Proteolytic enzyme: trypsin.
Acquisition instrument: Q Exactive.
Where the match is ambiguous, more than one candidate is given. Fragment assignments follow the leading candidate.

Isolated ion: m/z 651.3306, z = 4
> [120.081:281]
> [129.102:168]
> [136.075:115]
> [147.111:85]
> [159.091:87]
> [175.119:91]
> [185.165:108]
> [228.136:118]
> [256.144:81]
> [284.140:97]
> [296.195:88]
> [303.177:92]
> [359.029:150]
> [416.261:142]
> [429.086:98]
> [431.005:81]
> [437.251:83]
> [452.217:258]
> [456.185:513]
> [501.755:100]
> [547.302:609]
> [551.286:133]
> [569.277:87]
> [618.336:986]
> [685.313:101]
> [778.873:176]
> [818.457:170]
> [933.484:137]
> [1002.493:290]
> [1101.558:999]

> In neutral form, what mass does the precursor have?
From (m/z − 1.00728) × 4 we get 2601.293 Da.

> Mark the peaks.
175.119 -> y1 +R | 303.177 -> y2 +Q | 416.261 -> y3 +L | 547.302 -> y4 +M | 618.336 -> y5 +A | 818.457 -> y7 +SL | 933.484 -> y8 +D | 452.217 -> b8^2+ | 1002.493 -> b9 +V | 501.755 -> b9^2+ | 1101.558 -> b10 +V | 551.286 -> b10^2+ | 778.873 -> b14^2+ | 228.136 -> int. QV | 256.144 -> int. PW-CO | 284.140 -> int. PW | 296.195 -> int. VVP | 456.185 -> int. PWGD | 159.091 -> imm W

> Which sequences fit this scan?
{"LGLC[+57.0215]HGHQVVPWGDLDSLAMLQR": 0.99}

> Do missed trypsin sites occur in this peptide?
No missed cleavages.

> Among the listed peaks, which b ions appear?
b8, b9, b10 and b14.

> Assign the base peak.
The peak at m/z 1101.558 is assigned to b10, which represents the first 10 residues (LGLCHGHQVV), charge 1+.

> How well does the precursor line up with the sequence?
The m/z should be 651.3309 in theory, so the error is -0.4 ppm.